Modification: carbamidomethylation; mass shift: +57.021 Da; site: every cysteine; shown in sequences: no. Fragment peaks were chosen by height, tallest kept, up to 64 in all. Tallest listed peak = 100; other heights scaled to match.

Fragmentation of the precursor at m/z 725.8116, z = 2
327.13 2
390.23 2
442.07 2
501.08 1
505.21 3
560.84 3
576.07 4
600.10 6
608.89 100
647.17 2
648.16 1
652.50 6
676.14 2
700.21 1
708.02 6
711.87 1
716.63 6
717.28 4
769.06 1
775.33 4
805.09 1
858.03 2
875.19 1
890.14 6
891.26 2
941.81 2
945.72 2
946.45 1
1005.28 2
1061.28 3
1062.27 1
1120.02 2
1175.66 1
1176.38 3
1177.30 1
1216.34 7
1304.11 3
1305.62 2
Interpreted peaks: 390.23 is y3 +DKQ, 505.21 is y4 +D, 576.07 is y5 +A, 647.17 is y6 +A, 775.33 is y7 +Q, 890.14 is y8 +D, 1216.34 is y11 +PND, 608.89 is y11^2, 676.14 is b6, 875.19 is b8 +QA, 1061.28 is b10 +AD, 1176.38 is b11 +D, 858.03 is b8-17, 716.63 is prec-18^2, 891.26 is y8+i, 1062.27 is b10+i, 1177.30 is b11+i
Leading candidate: FSPNDDQAADDKQ - secure, 99%
Formula: C59H87N17O26; Theoretical neutral mass: 1449.6008 Da; Precursor error: +5.4 ppm; Share of listed intensity explained: 75%; Organism: Trichococcus patagoniensis; Observed mass: 1449.609 Da; Residues whose order the peaks leave open: F1-S2, P3-D5, K12-Q13

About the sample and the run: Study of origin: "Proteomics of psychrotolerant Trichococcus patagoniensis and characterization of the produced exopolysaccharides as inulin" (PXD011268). The biological material was derived from Trichococcus patagoniensis. Conditions of this sample: strain: DSM 18806T; material: cells; treatment: growth at 30 °C; extract: French press lysate, in-gel tryptic digest; fraction: gel slice c. The protein sample was treated with trypsin for digestion. MS/MS on LTQ Orbitrap, fragmentation by CID. Fragment m/z values are accurate only to about 0.5.